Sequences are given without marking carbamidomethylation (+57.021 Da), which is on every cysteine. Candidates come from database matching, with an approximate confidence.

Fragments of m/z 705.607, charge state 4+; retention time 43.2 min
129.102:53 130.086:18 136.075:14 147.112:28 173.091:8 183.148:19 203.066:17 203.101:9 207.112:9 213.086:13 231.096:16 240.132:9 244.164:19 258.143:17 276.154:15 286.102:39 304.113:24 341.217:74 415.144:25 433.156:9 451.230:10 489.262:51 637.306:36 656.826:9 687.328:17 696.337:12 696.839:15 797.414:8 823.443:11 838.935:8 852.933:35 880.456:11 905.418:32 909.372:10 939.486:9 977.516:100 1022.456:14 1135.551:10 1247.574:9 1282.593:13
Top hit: VTRPQELDLTTHQGQPITEEEQAAK (prob. 0.60)
Explained peaks: [(147.112, "y1"), (905.418, "y8"), (939.486, "b8"), (852.933, "b15++"), (129.102, "y1-H2O"), (130.086, "y1-NH3")]

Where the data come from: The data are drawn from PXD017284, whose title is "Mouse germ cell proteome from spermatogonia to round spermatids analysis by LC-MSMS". The origin of the sample is Mus musculus. The sample: material: male germ cells; fraction: fraction 1. Digestion of the proteins employed trypsin. Spectra from Q Exactive HF, fragmentation method HCD.